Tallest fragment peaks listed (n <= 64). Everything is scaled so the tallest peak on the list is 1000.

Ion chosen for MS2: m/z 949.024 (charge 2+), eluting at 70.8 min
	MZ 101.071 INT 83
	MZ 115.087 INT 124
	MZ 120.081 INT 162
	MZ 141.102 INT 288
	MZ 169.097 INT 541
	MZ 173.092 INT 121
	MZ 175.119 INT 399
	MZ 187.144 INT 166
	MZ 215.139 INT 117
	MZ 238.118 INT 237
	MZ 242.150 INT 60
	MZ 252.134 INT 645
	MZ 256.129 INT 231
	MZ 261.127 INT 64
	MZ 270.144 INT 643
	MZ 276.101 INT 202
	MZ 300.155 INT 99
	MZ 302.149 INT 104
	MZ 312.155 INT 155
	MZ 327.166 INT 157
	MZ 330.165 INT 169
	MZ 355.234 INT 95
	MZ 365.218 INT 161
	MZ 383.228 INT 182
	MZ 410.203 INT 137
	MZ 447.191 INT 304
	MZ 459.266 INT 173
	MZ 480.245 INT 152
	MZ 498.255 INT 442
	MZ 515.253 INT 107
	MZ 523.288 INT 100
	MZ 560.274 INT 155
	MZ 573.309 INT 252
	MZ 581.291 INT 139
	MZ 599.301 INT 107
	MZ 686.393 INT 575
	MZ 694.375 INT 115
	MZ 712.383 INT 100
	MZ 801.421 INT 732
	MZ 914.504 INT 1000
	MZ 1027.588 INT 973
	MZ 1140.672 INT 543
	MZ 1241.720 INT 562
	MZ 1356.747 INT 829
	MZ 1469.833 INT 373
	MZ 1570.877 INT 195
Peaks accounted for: 101.071 = imm Q; 141.102 = internal-PA-CO; 169.097 = internal-PA; 173.092 = internal-AT; 175.119 = y1; 187.144 = internal-TL-CO; 215.139 = internal-TL; 238.118 = b3-H2O; 252.134 = internal-PAT-H2O; 256.129 = b3; 270.144 = internal-PAT; 312.155 = internal-TLD-H2O; 327.166 = b4; 330.165 = internal-TLD; 383.228 = internal-PATL; 410.203 = b5-H2O; 459.266 = y4; 498.255 = internal-PATLD; 523.288 = b6-H2O; 573.309 = y5; 599.301 = internal-PATLDT; 686.393 = y6; 801.421 = y7; 914.504 = y8; 1027.588 = y9; 1140.672 = y10; 1241.720 = y11; 1356.747 = y12; 1469.833 = y13; 1570.877 = y14
Top candidate: ASPATLDTLLLDINGQVR - confident, 99%
Mods: none | Elemental formula: C82H141N23O28 | Theoretical neutral mass: 1896.0316 Da | Share of listed intensity explained: 84% | Cleavages seen: 13 of 17 | Species: Synechococcus elongatus | Neutral mass: 1896.033 Da | Cleavage: one end was not made by the enzyme

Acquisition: This one is from Synechococcus elongatus PCC 7942 = FACHB-805. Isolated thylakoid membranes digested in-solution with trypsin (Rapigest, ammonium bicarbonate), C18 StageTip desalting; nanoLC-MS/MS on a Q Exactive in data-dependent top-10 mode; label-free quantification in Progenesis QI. Digestion enzyme: trypsin. Instrument: Q Exactive.